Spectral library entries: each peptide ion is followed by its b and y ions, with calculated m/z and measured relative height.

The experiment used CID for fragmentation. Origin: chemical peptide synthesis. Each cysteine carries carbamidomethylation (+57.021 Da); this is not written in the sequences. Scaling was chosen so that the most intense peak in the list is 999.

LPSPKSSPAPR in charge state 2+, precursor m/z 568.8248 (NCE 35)
175.12|20 <y1>; 211.14|60 <b2>; 272.17|30 <y2>
298.18|100 <b3>; 343.21|10 <y3>; 371.71|140 <y7^2>
395.23|20 <b4>; 420.24|509 <y8^2>; 433.24|10 <b9^2>
440.26|130 <y4>; 463.76|999 <y9^2>; 512.28|509 <y10^2>
523.32|40 <b5>; 527.29|130 <y5>; 614.33|340 <y6>
697.39|30 <b7>; 742.42|70 <y7>; 839.47|509 <y8>
865.48|40 <b9>; 926.51|290 <y9>; 962.53|30 <b10>
1023.56|10 <y10>

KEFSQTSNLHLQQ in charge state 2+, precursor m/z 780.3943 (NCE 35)
258.14|70 <b2>; 275.14|40 <y2>; 361.18|10 <b6^2>
388.22|60 <y3>; 405.21|40 <b3>; 492.25|20 <b4>
525.28|150 <y4>; 534.78|10 <y9^2>; 578.29|30 <y10^2>
586.79|140 <b10^2>; 620.30|50 <b5>; 638.36|50 <y5>
643.33|200 <b11^2>; 651.83|140 <y11^2>; 707.36|999 <b12^2>
716.35|150 <y12^2>; 721.35|60 <b6>; 752.40|90 <y6>
808.38|20 <b7>; 839.44|100 <y7>; 922.43|60 <b8>
940.48|140 <y8>; 1035.51|200 <b9>; 1068.54|30 <y9>
1155.58|110 <y10>; 1172.57|240 <b10>; 1285.65|340 <b11>
1302.64|90 <y11>; 1413.71|40 <b12>; 1431.69|50 <y12>

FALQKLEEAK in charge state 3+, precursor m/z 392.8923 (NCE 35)
219.11|150 <b2>; 332.20|10 <b3>; 359.21|30 <y6^2>
423.24|50 <y7^2>; 460.26|30 <b4>; 479.78|999 <y8^2>
515.30|450 <y9^2>; 717.41|30 <y6>

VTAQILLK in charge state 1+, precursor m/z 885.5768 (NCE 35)
260.20|42 <y2>; 272.16|42 <b3>; 373.28|541 <y3>
400.22|270 <b4>; 486.36|562 <y4>; 513.30|603 <b5>
614.42|270 <y5>; 626.39|999 <b6>; 685.46|853 <y6>
739.47|624 <b7>

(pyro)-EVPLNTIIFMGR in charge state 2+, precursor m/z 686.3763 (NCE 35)
232.14|40 <y2>; 363.18|60 <y3>; 368.71|10 <y6^2>
421.24|20 <b4>; 510.25|280 <y4>; 532.80|10 <y9^2>
535.29|30 <b5>; 581.33|999 <y10^2>; 623.33|190 <y5>
630.86|10 <y11^2>; 636.34|100 <b6>; 736.42|80 <y6>
749.42|90 <b7>; 837.47|50 <y7>; 862.50|200 <b8>
951.51|30 <y8>; 1009.57|60 <b9>; 1140.61|60 <b10>
1197.63|10 <b11>

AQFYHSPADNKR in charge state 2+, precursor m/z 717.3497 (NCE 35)
303.21|121 <y2>; 347.17|138 <b3>; 367.67|17 <b6^2>
416.19|17 <b7^2>; 417.26|224 <y3>; 462.74|103 <y8^2>
509.22|17 <b9^2>; 510.23|69 <b4>; 532.28|34 <y4>
544.27|69 <y9^2>; 603.32|86 <y5>; 617.80|258 <y10^2>
630.29|121 <b11^2>; 647.29|276 <b5>; 700.37|999 <y6>
734.33|258 <b6>; 787.41|586 <y7>; 924.46|344 <y8>
1017.44|121 <b9>; 1087.53|86 <y9>; 1131.49|69 <b10>
1234.60|69 <y10>; 1259.58|138 <b11>

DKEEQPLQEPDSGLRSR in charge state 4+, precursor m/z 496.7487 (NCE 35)
251.61|20 <b4^2>; 296.49|20 <y8^3>; 315.64|20 <b5^2>
338.20|40 <y6^2>; 339.51|20 <y9^3>; 364.17|140 <b6^2>
382.20|40 <y10^3>; 420.71|250 <b7^2>; 444.24|200 <y8^2>
452.24|370 <y12^3>; 484.74|70 <b8^2>; 508.76|110 <y9^2>
549.26|50 <b9^2>; 572.79|999 <y10^2>; 580.96|20 <y15^3>
623.65|20 <y16^3>; 629.33|20 <y11^2>; 630.27|130 <b5>
677.86|110 <y12^2>; 727.33|10 <b6>; 840.41|20 <b7>

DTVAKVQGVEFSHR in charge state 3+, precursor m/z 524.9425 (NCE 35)
175.12|40 <y1>; 200.11|20 <y3^2>; 217.08|60 <b2>
273.64|40 <y4^2>; 307.68|10 <b6^2>; 312.18|30 <y2>
316.15|20 <b3>; 338.16|40 <y5^2>; 387.19|30 <b4>
399.21|100 <y3>; 400.22|30 <b8^2>; 416.21|60 <y7^2>
449.75|20 <b9^2>; 480.24|40 <y8^2>; 514.27|40 <b10^2>
515.28|90 <b5>; 529.77|30 <y9^2>; 546.28|190 <y4>
593.82|180 <y10^2>; 614.35|10 <b6>; 629.34|370 <y11^2>
631.32|20 <b12^2>; 675.32|240 <y5>; 678.87|999 <y12^2>
699.85|40 <b13^2>; 729.40|30 <y13^2>; 742.41|50 <b7>
774.39|10 <y6>; 799.43|80 <b8>; 831.41|50 <y7>
898.50|20 <b9>; 959.47|10 <y8>; 1027.54|20 <b10>

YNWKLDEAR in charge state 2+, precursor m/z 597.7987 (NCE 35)
175.12|10 <y1>; 246.16|140 <y2>; 278.11|539 <b2>
302.16|20 <y5^2>; 353.19|60 <b5^2>; 366.21|20 <y6^2>
375.20|90 <y3>; 459.25|949 <y7^2>; 464.19|470 <b3>
490.23|100 <y4>; 510.74|30 <b8^2>; 516.27|579 <y8^2>
603.31|60 <y5>; 731.40|989 <y6>; 917.48|999 <y7>
1031.53|50 <y8>

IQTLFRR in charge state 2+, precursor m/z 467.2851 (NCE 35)
175.12|785 <y1>; 242.15|535 <b2>; 296.19|107 <y4^2>
331.22|89 <y2>; 343.20|250 <b3>; 346.71|428 <y5^2>
380.23|125 <b6^2>; 410.74|696 <y6^2>; 456.28|161 <b4>
478.29|214 <y3>; 591.37|214 <y4>; 603.35|54 <b5>
692.42|767 <y5>; 759.45|999 <b6>; 820.48|71 <y6>

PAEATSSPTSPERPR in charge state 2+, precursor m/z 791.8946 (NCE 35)
272.17|160 <y2>; 298.14|110 <b3>; 369.18|110 <b4>
421.73|20 <y7^2>; 428.27|330 <y3>; 470.22|90 <b5>
513.77|50 <y9^2>; 557.26|90 <b6>; 607.81|160 <y11^2>
643.33|999 <y12^2>; 644.29|120 <b7>; 654.37|160 <y5>
656.31|80 <b13^2>; 704.84|50 <b14^2>; 707.85|160 <y13^2>
741.34|120 <b8>; 743.37|130 <y14^2>; 842.39|60 <b9>
929.42|50 <b10>; 939.50|270 <y8>; 1026.47|90 <b11>
1113.56|80 <y10>; 1155.52|150 <b12>; 1214.61|50 <y11>
1285.65|20 <y12>; 1311.62|190 <b13>; 1408.67|50 <b14>